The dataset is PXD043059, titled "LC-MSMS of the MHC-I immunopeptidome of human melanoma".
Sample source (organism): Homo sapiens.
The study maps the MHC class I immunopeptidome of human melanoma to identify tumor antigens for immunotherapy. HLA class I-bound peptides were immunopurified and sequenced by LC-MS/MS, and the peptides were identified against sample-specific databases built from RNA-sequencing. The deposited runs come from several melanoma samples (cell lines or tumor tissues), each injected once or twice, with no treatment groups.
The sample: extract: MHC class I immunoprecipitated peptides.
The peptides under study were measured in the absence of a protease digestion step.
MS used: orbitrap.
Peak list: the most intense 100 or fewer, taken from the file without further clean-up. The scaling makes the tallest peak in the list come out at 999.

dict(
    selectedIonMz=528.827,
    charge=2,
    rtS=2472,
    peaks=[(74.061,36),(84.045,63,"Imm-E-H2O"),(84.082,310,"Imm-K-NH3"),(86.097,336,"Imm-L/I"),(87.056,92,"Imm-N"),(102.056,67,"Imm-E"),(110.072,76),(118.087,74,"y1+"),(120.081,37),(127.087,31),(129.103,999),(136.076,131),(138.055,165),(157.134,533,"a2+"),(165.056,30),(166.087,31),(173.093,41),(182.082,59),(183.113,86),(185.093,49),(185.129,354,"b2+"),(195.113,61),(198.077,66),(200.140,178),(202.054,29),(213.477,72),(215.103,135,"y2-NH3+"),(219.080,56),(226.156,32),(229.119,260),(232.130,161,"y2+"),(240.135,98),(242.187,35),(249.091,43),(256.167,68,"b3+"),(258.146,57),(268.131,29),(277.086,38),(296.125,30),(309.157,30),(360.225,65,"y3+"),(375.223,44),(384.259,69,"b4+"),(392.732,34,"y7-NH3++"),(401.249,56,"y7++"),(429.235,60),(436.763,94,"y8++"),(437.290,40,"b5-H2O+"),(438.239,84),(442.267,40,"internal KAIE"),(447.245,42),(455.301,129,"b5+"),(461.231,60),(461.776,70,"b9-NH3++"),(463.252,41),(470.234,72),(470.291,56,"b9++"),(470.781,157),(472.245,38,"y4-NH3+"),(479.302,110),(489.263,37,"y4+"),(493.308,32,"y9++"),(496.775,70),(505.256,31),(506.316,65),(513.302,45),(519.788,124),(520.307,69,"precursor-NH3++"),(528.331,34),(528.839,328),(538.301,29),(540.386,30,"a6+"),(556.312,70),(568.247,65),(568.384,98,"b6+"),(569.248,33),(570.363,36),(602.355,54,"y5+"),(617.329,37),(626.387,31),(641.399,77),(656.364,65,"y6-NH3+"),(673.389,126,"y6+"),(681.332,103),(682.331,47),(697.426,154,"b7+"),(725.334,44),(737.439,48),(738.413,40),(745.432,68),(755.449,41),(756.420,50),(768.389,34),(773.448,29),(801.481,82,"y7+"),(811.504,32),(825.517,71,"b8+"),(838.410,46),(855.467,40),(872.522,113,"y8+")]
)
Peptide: ALAKAIEKNV (confident)
PTMs: none; Elemental formula: C47H85N13O14; Calculated mass: 1055.6339 Da; Matched intensity: 42%; Source protein: cAMP-dependent protein kinase type I-alpha regulatory subunit (PRKAR1A, P10644); Location: 127-136; Taxon: Homo sapiens; Order taken from the database: none